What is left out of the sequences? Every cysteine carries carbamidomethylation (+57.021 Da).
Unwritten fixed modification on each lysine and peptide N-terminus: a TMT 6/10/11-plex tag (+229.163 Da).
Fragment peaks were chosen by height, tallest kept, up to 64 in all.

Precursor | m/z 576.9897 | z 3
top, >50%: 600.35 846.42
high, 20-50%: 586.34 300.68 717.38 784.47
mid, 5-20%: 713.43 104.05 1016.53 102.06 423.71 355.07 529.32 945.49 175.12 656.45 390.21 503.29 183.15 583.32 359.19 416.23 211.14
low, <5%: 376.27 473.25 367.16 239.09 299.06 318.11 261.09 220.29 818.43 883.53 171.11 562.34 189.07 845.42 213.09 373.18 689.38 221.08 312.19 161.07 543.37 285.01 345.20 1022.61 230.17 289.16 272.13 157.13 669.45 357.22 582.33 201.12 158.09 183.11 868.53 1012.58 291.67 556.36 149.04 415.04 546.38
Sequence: DAIGMEVALPLTNR (prob. 0.99)
Modifications: only the fixed ones
Molecular formula: C72[13C]4H130N19[15N]O23S
Monoisotopic mass: 1727.9443 Da
Precursor error: +1.7 ppm
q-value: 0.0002
Organism: Oceanidesulfovibrio marinus
Neutral mass: 1727.947 Da
Explained peaks:
175.12 → y1 +R
289.16 → y2 +N
390.21 → y3 +T
503.29 → y4 +L
600.35 → y5 +P
300.68 → y5^2
713.43 → y6 +L
357.22 → y6^2
784.47 → y7 +A
883.53 → y8 +V
1012.58 → y9 +E
345.20 → b1 +D
416.23 → b2 +A
529.32 → b3 +I
586.34 → b4 +G
717.38 → b5 +M
846.42 → b6 +E
945.49 → b7 +V
1016.53 → b8 +A
158.09 → y1-NH3
272.13 → y2-NH3
373.18 → y3-NH3
582.33 → y5-H2O
583.32 → y5-NH3
291.67 → y5-H2O^2
689.38 → a5
818.43 → a6
161.07 → GM-CO internal
171.11 → IG internal
183.15 → LP-CO internal
189.07 → GM internal
211.14 → LP internal
261.09 → ME internal
312.19 → PLT internal
318.11 → GME internal
102.06 → imm. E
104.05 → imm. M
230.17 → intact tag

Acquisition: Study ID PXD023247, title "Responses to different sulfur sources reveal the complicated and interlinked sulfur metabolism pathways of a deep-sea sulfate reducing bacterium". The sample derives from Oceanidesulfovibrio marinus. Conditions of this sample: run type: fraction series; strain: CS1; material: cells. Proteins were proteolysed with trypsin. The peptide ions were fragmented by HCD; the mass spectrometer was Q Exactive Plus.